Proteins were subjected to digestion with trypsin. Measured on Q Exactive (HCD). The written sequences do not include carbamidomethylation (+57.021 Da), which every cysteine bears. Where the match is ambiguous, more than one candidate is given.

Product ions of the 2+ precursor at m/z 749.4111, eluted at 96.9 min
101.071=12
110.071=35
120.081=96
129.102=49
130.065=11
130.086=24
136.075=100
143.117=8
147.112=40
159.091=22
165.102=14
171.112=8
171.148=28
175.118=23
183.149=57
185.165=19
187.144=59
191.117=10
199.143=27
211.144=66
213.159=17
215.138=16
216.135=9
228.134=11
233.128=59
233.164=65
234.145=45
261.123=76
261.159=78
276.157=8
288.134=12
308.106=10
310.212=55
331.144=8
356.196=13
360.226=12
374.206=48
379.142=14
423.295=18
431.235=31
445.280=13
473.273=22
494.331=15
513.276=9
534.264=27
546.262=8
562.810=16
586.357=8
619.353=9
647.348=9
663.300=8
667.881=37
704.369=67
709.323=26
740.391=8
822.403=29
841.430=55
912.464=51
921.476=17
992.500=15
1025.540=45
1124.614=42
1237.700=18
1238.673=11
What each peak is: 147.11 y1 +K, 234.15 y2 +S, 534.26 y5 +GGW, 647.35 y6 +L, 704.37 y7 +G, 841.43 y8 +H, 912.46 y9 +A, 1025.54 y10 +L, 513.28 y10^2, 1124.61 y11 +V, 562.81 y11^2, 1237.70 y12 +I, 619.35 y12^2, 667.88 y13^2 +P, 261.12 b2 +YP, 374.21 b3 +I, 473.27 b4 +V, 586.36 b5 +L, 129.10 y1-H2O, 130.09 y1-NH3, 216.14 y2-H2O, 356.20 b3-H2O, 233.13 a2, 445.28 a4, 143.12 internal GL-CO, 171.11 internal GL, 183.15 internal PI-CO, 185.17 internal IV-CO, 211.14 internal PI, 213.16 internal IV, 228.13 internal GLG, 310.21 internal PIV, 423.30 internal PIVL, 494.33 internal PIVLA, 110.07 imm. H, 136.08 imm. Y, 159.09 imm. W
Call: YPIVLAHGLGGWSK
Conf.: 99%
PTMs: none | Elemental formula: C72H108N18O17 | Mass error: -4.2 ppm | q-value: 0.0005 | Measured neutral mass: 1496.808 Da | Order not shown by the fragments: G10-W12